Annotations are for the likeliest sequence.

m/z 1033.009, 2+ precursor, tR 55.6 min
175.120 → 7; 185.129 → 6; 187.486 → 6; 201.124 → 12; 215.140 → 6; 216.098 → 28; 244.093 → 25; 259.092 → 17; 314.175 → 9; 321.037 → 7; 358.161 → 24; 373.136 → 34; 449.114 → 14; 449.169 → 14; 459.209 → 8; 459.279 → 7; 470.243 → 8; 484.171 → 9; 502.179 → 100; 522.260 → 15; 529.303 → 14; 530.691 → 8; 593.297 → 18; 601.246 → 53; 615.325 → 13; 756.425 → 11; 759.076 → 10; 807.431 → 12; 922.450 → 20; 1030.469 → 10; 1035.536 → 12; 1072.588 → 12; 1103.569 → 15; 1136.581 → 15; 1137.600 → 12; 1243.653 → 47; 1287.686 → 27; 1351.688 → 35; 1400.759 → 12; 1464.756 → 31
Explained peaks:
522.260	y4
593.297	y5
807.431	y7
922.450	y8
1035.536	y9
1136.581	y10
1351.688	y12
1464.756	y13
244.093	b2
373.136	b3
502.179	b4
601.246	b5
1030.469	b9
1072.588	y10-CH4SO
1287.686	y12-CH4SO
1400.759	y13-CH4SO
484.171	b4-H2O
216.098	a2
185.129	int(IA)
201.124	int(IS)
215.140	int(TI)
259.092	int(EE)
358.161	int(EEV)
Best candidate: [Carbamidomethyl]-DAEEVISQTIDTIADM[Oxidation]IK [favoured, 75%]
Observed mass: 2064.003 Da

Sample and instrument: The specimen is from Sus scrofa domesticus. Sample conditions: material: decellularized heart extracellular matrix hydrogel. Enzymatic digestion was performed using trypsin. Fragmentation was carried out by HCD, with Q Exactive HF as the instrument.